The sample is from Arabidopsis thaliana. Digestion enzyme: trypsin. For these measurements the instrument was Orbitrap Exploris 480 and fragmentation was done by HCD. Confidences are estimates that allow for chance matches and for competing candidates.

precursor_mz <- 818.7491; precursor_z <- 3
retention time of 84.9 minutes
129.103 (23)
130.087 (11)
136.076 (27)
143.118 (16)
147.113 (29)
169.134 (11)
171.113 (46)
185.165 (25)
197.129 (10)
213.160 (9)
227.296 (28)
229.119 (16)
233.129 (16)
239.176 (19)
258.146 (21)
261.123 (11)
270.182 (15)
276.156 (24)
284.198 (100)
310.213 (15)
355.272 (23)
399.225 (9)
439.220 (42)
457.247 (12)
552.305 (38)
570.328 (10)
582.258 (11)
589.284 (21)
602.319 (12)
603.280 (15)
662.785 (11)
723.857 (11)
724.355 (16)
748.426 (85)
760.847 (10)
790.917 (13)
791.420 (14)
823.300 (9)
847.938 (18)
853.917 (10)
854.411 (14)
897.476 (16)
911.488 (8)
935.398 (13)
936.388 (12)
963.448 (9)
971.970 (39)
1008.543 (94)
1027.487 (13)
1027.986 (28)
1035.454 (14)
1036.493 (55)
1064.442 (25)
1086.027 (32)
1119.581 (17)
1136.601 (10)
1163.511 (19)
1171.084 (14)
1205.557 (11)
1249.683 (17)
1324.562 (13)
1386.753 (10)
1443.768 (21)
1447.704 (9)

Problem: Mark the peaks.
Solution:
| m/z | ion |
|---|---|
| 147.113 | y1 +K |
| 276.156 | y2 +E |
| 439.220 | y3 +Y |
| 552.305 | y4 +L |
| 748.426 | y6 +PV |
| 911.488 | y7 +Y |
| 1008.543 | y8 +P |
| 1136.601 | y9 +Q |
| 1249.683 | y10 +L |
| 1386.753 | y11 +H |
| 1443.768 | y12 +G |
| 790.917 | y13^2 +H |
| 847.938 | y14^2 +N |
| 897.476 | y15^2 +V |
| 971.970 | y16^2 +C[+45.9877] |
| 1036.493 | y17^2 +E |
| 1086.027 | y18^2 +V |
| 724.355 | y18^3 |
| 1171.084 | y20^2 +GL |
| 171.113 | b2 +LG |
| 284.198 | b3 +L |
| 1205.557 | b11 |
| 603.280 | b11^2 |
| 723.857 | b13^2 +LQ |
| 853.917 | b15^2 +PY |
| 129.103 | y1-18 |
| 130.087 | y1-17 |
| 258.146 | y2-18 |
| 1119.581 | y9-17 |
| 1027.487 | y17-18^2 |
| 1027.986 | y17-17^2 |
| 143.118 | a2 |
| 169.134 | internal PV-28 |
| 185.165 | internal LV-28 |
| 197.129 | internal PV |
| 213.160 | internal LV |
| 229.119 | internal VE |
| 233.129 | internal PY-28 |
| 261.123 | internal PY |
| 270.182 | internal GLV |
| 310.213 | internal PVL |
| 399.225 | internal GLVE |
| 457.247 | internal PYPV |
| 570.328 | internal PYPVL |
| 602.319 | internal PVLYE |
| 136.076 | immonium Y |
| 791.420 | y13^2 M+1 |
| 854.411 | b15^2 M+1 |

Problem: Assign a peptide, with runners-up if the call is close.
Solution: LGLVEC[+45.9877]VNHGHLQPYPVLYEK
Match confidence: very strong